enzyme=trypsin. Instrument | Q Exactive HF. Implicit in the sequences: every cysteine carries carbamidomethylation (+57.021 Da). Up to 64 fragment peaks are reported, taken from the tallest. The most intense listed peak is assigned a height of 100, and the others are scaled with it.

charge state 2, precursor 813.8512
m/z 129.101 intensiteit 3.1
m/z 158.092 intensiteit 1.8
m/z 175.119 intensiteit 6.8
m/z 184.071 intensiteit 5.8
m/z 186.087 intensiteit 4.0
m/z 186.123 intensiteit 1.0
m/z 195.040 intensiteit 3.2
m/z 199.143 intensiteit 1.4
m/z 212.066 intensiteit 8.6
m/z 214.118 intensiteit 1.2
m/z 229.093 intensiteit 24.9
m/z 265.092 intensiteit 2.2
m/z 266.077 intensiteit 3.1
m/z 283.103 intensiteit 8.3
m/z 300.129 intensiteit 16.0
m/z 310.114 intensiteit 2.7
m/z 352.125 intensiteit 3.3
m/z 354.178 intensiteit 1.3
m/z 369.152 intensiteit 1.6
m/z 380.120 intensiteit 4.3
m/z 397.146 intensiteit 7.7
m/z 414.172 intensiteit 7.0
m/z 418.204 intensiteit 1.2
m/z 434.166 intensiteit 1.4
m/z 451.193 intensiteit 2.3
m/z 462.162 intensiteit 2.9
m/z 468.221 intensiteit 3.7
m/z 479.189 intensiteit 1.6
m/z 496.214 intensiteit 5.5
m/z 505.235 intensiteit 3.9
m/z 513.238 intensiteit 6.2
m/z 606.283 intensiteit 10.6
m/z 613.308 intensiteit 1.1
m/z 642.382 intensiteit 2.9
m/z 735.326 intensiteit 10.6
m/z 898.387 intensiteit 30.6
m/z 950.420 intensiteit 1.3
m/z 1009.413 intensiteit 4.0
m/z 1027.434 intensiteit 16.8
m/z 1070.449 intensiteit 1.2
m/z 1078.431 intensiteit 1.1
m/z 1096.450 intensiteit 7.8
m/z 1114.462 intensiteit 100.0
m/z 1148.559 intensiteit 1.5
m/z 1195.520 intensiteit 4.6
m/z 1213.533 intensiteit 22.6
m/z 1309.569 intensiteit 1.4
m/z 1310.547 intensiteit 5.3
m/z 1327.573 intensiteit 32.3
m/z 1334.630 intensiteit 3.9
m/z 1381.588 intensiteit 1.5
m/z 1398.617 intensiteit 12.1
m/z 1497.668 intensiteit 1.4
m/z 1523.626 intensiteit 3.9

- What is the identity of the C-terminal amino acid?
  R, arginine.

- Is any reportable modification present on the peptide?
  No reportable modification.

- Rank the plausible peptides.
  {"NNANVSEYETSNER": "99%"}

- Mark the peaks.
  y9 1114.462, y11 1327.573, y7 898.387, b2 229.093, y10 1213.533, y8 1027.434, b3 300.129, y12 1398.617, y6 735.326, y5 606.283, b2-NH3 212.066, b3-NH3 283.103, y9-H2O 1096.450, b4-NH3 397.146, b4 414.172, y1 175.119, b5 513.238, b5-NH3 496.214, y11-NH3 1310.547, y10-H2O 1195.520, y8-H2O 1009.413, internal NA 186.087, y4 505.235, y1-NH3 158.092, y12-NH3 1381.588, y11-H2O 1309.569, internal NV 214.118, y3 418.204, internal NV-CO 186.123

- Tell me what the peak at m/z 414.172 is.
  At m/z 414.172: b4, corresponding to the first 4 residues (NNAN), charge 1+.

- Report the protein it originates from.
  Rna-binding ras-gap sh3 binding protein related (A0A3Q0KDZ3), residues 279 to 292 (not unique: other genes encoding it, 1).

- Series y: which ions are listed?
  y1, y3, y4, y5, y6, y7, y8, y9, y10, y11 and y12.